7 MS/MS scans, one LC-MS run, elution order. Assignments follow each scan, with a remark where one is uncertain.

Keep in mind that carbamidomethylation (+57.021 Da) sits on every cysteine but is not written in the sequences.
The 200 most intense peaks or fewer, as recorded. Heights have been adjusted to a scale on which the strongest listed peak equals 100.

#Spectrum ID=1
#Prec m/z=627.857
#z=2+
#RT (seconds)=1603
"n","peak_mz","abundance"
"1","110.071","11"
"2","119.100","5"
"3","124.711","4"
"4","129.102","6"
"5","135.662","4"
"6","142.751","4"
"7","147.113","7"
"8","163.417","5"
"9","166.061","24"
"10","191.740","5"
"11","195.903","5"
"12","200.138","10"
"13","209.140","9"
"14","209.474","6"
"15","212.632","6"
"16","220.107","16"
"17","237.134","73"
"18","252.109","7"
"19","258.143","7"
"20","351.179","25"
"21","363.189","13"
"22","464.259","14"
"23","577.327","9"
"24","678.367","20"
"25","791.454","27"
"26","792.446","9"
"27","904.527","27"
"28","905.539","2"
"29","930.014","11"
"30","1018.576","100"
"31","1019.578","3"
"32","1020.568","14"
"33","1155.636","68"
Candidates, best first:
  VHNIITTLSEK (99%)
Modifications: none
Molecular formula: C55H95N15O18
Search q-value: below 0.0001
Taxon: Staphylococcus aureus
Precursor neutral mass: 1253.699 Da
Identified fragments:
110.07	imm(H)
129.10	y1-H2O
147.11	y1
209.14	a2
237.13	b2
252.11	int(HN)
258.14	y2-H2O
351.18	b3
363.19	y3
464.26	b4
577.33	y5
678.37	y6
791.45	y7
904.53	y8
1018.58	y9
1019.58	y9 isotope
1155.64	y10

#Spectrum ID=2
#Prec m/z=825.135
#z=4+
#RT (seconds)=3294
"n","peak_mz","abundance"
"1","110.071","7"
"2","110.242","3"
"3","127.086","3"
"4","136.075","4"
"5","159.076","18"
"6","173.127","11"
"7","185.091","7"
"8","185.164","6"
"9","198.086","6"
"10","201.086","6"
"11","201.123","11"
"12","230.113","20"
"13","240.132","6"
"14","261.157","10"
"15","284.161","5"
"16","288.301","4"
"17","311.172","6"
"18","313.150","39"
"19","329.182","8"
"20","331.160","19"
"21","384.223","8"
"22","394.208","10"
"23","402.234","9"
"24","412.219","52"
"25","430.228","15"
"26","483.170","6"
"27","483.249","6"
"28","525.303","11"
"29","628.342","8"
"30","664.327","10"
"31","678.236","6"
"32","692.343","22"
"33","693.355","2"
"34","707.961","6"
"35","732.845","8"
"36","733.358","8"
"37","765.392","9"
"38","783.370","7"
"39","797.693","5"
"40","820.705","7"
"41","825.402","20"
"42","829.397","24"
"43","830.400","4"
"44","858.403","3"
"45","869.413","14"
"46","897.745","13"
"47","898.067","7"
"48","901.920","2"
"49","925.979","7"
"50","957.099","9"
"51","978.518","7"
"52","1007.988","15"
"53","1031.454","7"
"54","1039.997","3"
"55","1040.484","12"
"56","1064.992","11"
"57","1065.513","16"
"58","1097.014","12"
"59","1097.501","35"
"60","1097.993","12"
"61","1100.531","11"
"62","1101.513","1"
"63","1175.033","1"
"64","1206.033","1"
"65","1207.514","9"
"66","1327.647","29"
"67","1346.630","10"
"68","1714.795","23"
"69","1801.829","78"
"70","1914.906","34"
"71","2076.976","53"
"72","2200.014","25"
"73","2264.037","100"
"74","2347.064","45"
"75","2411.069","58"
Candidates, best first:
  TGATVIGSAEM[+15.9949]ADYLSSYHGVENVHGM[+15.9949]NIGGK (90%)
Modifications: oxidation on M11 and oxidation on M27
Molecular formula: C139H217N39O50S2
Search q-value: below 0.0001
Taxon: Staphylococcus aureus
Precursor neutral mass: 3296.511 Da
Identified fragments:
110.07	imm(H)
136.08	imm(Y)
159.08	b2
173.13	int(TV-CO)
201.09	int(AE)
201.12	int(TV)
230.11	b3
261.16	y3
313.15	b4-H2O
329.18	int(GATV)
331.16	b4
402.23	a5
412.22	b5-H2O
430.23	b5
525.30	b6-H2O
628.34	y7-CH4SO
664.33	y13++
692.34	y7
732.85	y14++
829.40	y8
830.40	y8 isotope
869.41	b25+++
1097.01	y20++
1206.03	y22++
1327.65	y13
1714.80	y16
1801.83	y17
1914.91	y18
2264.04	y21
2347.06	y22-CH4SO
2411.07	y22

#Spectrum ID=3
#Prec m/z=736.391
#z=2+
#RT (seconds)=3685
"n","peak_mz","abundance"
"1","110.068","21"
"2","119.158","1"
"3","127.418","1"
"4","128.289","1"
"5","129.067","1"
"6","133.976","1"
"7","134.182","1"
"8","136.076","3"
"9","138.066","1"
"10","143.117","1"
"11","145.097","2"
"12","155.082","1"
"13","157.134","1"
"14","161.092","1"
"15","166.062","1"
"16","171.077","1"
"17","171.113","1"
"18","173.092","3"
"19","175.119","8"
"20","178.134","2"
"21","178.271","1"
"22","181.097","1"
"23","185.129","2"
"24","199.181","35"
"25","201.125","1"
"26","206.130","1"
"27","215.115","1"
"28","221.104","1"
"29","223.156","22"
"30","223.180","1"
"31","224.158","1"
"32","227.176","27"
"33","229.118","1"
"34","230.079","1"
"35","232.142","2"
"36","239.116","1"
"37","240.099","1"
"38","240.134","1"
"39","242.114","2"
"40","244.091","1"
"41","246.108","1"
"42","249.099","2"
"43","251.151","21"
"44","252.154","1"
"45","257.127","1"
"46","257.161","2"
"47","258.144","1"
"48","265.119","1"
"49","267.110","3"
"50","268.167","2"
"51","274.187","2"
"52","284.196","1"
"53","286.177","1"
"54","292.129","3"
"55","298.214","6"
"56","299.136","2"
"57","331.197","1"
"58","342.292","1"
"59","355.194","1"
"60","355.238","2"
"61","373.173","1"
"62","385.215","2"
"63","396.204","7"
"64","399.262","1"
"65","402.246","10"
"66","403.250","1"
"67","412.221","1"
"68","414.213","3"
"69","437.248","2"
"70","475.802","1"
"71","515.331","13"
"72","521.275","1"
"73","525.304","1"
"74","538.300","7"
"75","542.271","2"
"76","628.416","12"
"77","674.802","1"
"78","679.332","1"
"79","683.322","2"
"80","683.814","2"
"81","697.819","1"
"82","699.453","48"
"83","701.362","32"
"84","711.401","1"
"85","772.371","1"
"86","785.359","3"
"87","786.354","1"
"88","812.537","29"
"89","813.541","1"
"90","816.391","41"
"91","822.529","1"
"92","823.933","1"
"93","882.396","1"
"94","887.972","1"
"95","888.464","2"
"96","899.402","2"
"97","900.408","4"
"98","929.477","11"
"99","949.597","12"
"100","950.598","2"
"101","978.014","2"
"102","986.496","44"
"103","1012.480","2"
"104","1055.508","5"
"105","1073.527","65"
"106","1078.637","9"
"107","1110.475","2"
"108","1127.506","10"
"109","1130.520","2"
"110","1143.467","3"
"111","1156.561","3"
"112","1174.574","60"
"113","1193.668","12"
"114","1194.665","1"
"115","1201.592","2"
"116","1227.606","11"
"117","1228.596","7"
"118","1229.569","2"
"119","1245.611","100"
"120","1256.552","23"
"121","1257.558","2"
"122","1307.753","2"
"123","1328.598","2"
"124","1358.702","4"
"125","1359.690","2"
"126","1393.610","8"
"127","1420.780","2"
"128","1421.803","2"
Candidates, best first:
  LLATSGIDYTYVR (99%)
Modifications: none
Molecular formula: C67H106N16O21
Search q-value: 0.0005
Precursor neutral mass: 1470.767 Da
Identified fragments:
136.08	imm(Y)
143.12	int(GI-CO)
145.10	int(AT-CO)
155.08	int(AT-H2O)
157.13	int(LA-CO)
171.11	int(GI)
173.09	int(AT)
175.12	y1
185.13	int(LA)
199.18	a2
201.13	int(ID-CO)
227.18	b2
229.12	int(ID)
240.13	int(SGI-H2O)
246.11	int(TSG)
257.16	y2-NH3
258.14	int(SGI)
265.12	int(YT)
268.17	int(LAT-H2O)
274.19	y2
286.18	int(LAT)
298.21	b3
373.17	int(SGID)
399.26	b4
437.25	y3
521.28	y4-NH3
525.30	b6-H2O
538.30	y4
701.36	y5
816.39	y6
929.48	y7
986.50	y8
1055.51	y9-H2O
1073.53	y9
1156.56	y10-H2O
1174.57	y10
1227.61	y11-H2O
1245.61	y11
1358.70	y12

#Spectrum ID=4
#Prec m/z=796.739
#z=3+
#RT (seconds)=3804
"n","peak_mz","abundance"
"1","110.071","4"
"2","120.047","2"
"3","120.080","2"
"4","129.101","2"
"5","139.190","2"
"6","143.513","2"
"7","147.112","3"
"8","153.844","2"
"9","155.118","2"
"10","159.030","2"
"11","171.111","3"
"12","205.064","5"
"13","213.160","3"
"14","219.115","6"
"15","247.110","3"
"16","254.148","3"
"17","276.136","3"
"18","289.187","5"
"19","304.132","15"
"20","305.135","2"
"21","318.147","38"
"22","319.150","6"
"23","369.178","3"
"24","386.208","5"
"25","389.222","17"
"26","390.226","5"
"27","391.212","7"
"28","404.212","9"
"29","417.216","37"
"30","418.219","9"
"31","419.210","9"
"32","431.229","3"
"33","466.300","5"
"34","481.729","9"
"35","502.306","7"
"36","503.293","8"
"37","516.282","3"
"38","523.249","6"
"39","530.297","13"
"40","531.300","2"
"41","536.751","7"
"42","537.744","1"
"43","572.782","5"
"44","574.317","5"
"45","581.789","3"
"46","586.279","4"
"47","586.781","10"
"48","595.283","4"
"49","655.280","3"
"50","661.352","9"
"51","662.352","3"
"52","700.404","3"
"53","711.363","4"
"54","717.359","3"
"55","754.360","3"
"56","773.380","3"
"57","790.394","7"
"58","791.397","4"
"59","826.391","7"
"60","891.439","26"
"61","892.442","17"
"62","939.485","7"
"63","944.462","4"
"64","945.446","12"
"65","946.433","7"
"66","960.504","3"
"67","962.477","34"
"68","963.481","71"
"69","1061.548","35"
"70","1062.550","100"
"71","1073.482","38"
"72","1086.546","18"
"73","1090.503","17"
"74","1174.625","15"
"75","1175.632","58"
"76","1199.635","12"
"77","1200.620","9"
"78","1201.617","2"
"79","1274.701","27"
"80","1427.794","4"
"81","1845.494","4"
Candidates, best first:
  QGIHPEYHQVIFLDTTTNFK (90%)
Modifications: none
Molecular formula: C110H162N28O32
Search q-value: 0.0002
Taxon: Staphylococcus aureus
Precursor neutral mass: 2387.195 Da
Identified fragments:
110.07	imm(H)
120.08	imm(F)
129.10	y1-H2O
147.11	y1
419.21	b4-NH3
481.73	b8++
536.75	b9-H2O++
586.28	b10-H2O++
586.78	b10-NH3++
595.28	b10++
711.36	y6
826.39	y7
939.49	y8
1073.48	b9-NH3
1086.55	y9
1090.50	b9
1199.64	y10

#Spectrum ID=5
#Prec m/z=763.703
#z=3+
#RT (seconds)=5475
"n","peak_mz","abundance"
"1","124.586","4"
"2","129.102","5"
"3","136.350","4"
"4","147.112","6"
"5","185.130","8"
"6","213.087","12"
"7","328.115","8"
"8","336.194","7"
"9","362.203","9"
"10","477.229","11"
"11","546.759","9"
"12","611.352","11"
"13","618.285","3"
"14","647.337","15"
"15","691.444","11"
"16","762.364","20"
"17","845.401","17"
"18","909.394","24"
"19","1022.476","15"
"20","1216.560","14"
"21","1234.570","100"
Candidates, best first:
  GAANLALISEDPDLM[+15.9949]DGIDSQK (90%)
Modifications: oxidation on M15
Molecular formula: C95H157N25O38S
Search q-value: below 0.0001
Precursor neutral mass: 2288.087 Da
Identified fragments:
129.10	y1-H2O
147.11	y1
213.09	int(DP)
328.12	int(DPD)
362.20	y3
477.23	y4
611.35	b7
647.34	y6
845.40	y8-CH4SO
909.39	y8
1022.48	y9
1216.56	y11-H2O
1234.57	y11

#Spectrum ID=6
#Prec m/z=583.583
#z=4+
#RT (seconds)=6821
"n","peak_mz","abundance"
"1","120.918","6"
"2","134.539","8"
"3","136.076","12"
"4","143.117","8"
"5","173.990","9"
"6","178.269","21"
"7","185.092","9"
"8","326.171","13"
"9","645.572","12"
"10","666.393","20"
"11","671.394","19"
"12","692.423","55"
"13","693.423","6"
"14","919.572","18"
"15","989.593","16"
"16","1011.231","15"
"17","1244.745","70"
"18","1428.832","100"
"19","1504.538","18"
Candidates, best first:
  LDAVIDYLPSPLDVKPIIGHR (90%)
Modifications: none
Molecular formula: C108H175N27O30
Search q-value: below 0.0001
Precursor neutral mass: 2330.303 Da
Identified fragments:
136.08	imm(Y)
185.09	int(PS)
326.17	int(PLD)
666.39	y12++
692.42	y6
693.42	y6 isotope
1244.75	y11
1428.83	y13

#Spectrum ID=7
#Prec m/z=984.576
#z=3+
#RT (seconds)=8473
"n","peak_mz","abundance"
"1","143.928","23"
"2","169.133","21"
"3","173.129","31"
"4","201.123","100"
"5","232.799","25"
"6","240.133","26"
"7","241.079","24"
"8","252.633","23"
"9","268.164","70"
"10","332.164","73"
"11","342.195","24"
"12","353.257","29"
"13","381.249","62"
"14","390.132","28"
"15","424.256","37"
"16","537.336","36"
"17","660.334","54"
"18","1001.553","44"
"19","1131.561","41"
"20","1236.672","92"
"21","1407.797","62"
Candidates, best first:
  SLMLPVAILPAAAIIAGIGNTLNALHATPK (60%)
Precursor neutral mass: 2950.706 Da
Identified fragments:
173.13	a2
201.12	b2
240.13	int(PAA)
268.16	int(PVA)
332.16	b3
381.25	int(LPVA)
424.26	int(PAAAI)
537.34	int(PAAAII)
1236.67	y12

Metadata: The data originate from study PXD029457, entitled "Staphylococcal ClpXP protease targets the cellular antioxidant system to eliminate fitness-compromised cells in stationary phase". The material is from Staphylococcus aureus. Proteolysis: trypsin. Recorded on Orbitrap Fusion Lumos.